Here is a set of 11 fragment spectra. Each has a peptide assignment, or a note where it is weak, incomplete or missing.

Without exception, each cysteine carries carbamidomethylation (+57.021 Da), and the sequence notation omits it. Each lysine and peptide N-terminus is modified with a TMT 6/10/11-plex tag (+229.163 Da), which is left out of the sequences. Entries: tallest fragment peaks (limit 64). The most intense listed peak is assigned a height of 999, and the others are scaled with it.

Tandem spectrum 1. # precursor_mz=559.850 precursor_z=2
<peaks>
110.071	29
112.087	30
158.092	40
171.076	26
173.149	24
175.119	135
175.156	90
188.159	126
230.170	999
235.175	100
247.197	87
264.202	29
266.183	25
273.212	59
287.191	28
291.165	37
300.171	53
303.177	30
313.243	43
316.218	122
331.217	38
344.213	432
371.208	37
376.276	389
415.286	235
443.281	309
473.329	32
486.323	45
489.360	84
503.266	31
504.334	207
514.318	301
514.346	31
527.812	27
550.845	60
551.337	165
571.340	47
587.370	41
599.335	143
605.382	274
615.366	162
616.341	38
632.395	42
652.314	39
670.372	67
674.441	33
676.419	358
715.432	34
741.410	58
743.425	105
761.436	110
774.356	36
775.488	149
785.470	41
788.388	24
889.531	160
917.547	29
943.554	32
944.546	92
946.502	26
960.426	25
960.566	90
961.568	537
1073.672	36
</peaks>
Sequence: none found
Neutral mass: 1117.685 Da

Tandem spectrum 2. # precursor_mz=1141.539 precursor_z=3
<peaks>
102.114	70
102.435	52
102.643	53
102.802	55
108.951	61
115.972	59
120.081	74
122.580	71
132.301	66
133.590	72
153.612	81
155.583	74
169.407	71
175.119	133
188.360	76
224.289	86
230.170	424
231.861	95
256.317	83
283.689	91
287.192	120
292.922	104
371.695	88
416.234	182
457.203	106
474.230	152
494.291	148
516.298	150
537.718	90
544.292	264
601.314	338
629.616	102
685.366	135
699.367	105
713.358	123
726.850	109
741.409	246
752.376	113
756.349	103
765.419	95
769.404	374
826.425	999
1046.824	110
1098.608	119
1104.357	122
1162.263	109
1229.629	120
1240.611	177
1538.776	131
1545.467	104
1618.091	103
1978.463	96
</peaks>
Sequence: not identified
Neutral mass: 3421.595 Da

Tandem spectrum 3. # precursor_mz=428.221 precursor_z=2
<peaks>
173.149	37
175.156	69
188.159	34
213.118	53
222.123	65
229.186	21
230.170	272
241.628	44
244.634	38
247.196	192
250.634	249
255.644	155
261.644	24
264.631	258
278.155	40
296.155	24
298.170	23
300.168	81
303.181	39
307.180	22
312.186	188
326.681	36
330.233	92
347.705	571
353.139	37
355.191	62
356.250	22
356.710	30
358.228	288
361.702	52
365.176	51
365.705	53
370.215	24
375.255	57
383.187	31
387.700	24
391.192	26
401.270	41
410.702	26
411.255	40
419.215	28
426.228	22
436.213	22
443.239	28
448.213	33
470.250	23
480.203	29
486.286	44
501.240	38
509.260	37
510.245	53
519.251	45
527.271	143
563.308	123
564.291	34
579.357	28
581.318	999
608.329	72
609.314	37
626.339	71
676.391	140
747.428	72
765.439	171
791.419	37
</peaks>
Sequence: unknown
Neutral mass: 854.427 Da

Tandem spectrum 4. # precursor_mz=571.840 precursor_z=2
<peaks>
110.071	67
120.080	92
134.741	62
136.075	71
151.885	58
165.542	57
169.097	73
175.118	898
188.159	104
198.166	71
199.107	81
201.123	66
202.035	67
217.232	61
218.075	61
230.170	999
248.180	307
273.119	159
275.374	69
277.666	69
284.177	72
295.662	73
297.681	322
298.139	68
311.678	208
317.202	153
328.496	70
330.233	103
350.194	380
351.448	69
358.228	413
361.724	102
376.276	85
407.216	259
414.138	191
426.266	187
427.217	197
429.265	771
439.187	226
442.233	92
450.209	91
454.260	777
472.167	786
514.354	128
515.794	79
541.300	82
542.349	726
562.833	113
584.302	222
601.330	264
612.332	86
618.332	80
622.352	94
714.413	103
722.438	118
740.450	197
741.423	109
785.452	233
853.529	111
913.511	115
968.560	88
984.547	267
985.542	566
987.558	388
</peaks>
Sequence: no peptide assigned
Neutral mass: 1141.665 Da

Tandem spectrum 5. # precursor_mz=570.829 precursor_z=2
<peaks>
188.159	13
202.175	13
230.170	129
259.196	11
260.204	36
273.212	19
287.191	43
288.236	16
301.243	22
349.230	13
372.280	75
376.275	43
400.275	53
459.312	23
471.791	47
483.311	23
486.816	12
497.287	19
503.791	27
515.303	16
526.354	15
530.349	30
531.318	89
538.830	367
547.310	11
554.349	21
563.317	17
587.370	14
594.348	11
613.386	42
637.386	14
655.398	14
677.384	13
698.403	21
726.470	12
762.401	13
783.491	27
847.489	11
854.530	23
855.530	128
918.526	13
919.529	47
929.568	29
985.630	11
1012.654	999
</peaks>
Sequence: no confident match
Neutral mass: 1139.643 Da

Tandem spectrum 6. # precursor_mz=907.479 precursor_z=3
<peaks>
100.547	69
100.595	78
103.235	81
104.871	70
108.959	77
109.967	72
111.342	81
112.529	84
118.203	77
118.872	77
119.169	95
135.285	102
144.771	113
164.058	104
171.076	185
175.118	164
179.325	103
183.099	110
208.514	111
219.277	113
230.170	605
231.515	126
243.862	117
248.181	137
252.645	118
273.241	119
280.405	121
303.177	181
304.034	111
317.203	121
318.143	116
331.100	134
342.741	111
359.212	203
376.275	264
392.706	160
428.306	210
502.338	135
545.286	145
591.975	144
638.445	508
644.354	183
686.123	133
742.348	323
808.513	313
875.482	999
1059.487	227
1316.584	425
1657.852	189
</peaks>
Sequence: unidentified
Neutral mass: 2719.415 Da

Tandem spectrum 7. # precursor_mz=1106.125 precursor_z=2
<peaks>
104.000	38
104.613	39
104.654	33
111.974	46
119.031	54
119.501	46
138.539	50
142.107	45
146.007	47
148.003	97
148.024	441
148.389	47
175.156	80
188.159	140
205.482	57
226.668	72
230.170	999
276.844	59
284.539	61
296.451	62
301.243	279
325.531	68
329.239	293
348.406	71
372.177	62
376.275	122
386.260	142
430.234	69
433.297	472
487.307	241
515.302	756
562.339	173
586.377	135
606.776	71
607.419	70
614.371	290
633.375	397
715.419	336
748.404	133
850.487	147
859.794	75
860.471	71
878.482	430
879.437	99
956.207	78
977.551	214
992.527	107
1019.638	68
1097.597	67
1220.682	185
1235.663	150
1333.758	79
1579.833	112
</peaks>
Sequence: no peptide assigned
Neutral mass: 2210.235 Da

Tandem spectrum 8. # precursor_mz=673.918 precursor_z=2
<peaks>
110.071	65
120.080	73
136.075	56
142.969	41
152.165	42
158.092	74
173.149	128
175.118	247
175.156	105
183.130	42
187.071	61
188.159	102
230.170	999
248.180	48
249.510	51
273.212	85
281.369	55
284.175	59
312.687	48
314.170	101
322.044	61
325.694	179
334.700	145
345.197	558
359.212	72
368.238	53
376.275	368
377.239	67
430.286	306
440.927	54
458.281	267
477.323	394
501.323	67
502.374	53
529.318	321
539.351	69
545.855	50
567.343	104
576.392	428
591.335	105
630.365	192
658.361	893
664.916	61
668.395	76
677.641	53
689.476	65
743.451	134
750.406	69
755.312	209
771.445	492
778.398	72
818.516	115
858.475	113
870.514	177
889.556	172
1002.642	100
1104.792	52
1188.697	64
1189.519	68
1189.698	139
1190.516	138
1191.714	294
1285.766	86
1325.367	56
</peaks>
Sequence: none found
Neutral mass: 1345.821 Da

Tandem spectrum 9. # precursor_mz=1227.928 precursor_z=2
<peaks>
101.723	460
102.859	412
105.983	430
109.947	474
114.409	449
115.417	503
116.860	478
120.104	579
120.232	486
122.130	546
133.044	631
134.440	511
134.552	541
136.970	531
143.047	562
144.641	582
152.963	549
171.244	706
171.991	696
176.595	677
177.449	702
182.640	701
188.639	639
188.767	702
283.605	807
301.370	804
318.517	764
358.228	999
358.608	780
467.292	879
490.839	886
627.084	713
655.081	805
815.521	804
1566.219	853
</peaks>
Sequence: unassigned
Neutral mass: 2453.841 Da

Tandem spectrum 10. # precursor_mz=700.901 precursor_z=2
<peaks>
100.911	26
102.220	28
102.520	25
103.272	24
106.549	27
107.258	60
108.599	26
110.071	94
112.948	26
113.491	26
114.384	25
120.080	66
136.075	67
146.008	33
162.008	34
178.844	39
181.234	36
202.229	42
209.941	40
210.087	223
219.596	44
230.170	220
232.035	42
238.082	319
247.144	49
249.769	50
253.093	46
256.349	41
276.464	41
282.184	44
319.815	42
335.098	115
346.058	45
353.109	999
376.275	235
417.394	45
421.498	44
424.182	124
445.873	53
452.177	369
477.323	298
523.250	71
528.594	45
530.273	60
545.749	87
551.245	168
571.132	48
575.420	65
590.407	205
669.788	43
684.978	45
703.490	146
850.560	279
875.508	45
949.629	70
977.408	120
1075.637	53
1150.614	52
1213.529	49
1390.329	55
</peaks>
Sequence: unassigned
Neutral mass: 1399.787 Da

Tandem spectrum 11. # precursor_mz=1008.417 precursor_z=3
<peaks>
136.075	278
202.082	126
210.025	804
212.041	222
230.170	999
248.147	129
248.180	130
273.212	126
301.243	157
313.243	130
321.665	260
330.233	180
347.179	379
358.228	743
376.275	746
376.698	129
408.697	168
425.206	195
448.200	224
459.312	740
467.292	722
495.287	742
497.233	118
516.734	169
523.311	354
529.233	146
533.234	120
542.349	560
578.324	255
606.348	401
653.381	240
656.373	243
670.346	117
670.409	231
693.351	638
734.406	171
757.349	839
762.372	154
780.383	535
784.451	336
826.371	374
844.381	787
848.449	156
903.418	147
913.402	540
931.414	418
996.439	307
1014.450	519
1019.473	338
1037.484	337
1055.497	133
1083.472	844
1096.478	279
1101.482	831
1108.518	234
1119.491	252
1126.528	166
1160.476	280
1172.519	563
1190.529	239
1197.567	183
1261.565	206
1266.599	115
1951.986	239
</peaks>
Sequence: not identified
Neutral mass: 3022.229 Da

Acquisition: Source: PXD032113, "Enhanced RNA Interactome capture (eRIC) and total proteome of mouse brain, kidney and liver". Species of origin: Mus musculus. Ex vivo enhanced RNA interactome capture (eRIC) was used to define the RNA-bound proteomes of mouse brain, kidney and liver, comparing UV-crosslinked organ cryosections with non-crosslinked controls and with the total proteome input. Organ cryosections UV-crosslinked (254 nm) or not, lysed, poly(A) RNPs captured on LNA2.T beads and RNase-eluted; SP3 digestion, TMT10plex labelling, high-pH fractionation; nano-LC C18 on Orbitrap Fusion Lumos, positive DDA. The proteins underwent trypsin digestion. The peptides were measured on Orbitrap Fusion Lumos.